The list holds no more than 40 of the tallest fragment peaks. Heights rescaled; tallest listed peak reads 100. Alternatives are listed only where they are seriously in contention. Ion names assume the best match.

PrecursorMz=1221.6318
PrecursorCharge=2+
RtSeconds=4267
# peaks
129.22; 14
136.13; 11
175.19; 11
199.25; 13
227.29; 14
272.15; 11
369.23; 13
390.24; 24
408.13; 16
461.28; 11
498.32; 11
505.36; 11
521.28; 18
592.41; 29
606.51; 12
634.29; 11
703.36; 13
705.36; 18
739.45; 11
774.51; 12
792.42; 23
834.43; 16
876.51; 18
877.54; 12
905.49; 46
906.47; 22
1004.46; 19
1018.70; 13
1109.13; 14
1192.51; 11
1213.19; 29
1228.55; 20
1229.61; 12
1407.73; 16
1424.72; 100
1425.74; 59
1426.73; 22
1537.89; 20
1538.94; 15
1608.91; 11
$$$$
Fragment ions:
m/z 1424.72: y14
m/z 1425.74: y14 iso1
m/z 905.49: b8
m/z 592.41: y6
m/z 390.24: b3
m/z 906.47: b8 iso1
m/z 1228.55: y12
m/z 1537.89: y15
m/z 1004.46: y10
m/z 705.36: b6
m/z 521.28: b4
m/z 876.51: y8
m/z 1407.73: y14-NH3
m/z 834.43: b7
m/z 1538.94: y15 iso1
m/z 227.29: b2
m/z 1018.70: b9
m/z 199.25: a2
m/z 1229.61: y12 iso1
m/z 1608.91: y16
m/z 136.13: immonium Y
m/z 634.29: b5
m/z 505.36: y5
m/z 739.45: y7
Possible sequences:
#1 LLYMLAEALPVSHGAHFSGDVSK (prob. 99%)
Modifications: none; Elemental formula: C111H172N28O32S; Theoretical neutral mass: 2441.2413 Da; From protein: Exportin-T (XPOT, O43592); Protein's organism: Homo sapiens

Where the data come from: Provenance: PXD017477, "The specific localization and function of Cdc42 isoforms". The material is from Homo sapiens. Experimental condition: strain: HEK; material: cell lysate; extract: GFP-Trap immunoprecipitation, on-bead trypsin/LysC digest; time: 2 days after transfection. The proteins underwent trypsin digestion. Mass spectrometer Orbitrap Fusion, fragmentation HCD. Expect fragment mass errors of up to 0.5 m/z.